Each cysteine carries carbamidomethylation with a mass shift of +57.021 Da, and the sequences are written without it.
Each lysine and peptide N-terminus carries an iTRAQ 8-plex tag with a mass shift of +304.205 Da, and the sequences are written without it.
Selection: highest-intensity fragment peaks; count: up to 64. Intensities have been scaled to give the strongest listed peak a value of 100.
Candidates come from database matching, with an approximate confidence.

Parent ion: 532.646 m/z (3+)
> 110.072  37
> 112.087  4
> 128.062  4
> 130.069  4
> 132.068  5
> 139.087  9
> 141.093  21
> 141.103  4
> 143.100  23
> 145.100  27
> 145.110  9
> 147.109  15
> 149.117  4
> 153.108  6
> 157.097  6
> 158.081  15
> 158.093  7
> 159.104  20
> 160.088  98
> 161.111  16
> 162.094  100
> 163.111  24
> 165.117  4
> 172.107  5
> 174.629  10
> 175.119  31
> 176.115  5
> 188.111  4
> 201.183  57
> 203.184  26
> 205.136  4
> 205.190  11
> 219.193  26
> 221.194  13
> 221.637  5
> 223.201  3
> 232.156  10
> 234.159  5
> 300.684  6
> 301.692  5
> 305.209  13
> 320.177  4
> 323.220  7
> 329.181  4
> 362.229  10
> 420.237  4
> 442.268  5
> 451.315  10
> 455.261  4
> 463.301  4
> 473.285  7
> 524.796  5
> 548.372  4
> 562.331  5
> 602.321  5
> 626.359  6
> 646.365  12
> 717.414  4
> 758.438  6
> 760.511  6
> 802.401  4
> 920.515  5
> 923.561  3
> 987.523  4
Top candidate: GKAEEQAVR, strong
Explained intensity: 10%; From protein: Plectin (PLEC, Q15149); Position in protein: 1814-1822; Organism: Homo sapiens; Order not shown by the fragments: A3-E4, A7-V8
Labelled peaks:
imm R-17	112.087
y1-17	158.093
y1	175.119
b1	362.229
y4	473.285
b5(2+)	562.331
y5	602.321
b6(2+)	626.359
y7	802.401

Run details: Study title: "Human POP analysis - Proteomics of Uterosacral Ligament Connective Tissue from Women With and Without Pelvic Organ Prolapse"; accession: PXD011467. Derived from Homo sapiens. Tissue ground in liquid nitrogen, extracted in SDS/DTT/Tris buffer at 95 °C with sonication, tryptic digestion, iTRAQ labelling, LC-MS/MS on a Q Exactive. Proteolytic enzyme: trypsin. Instrument: Q Exactive.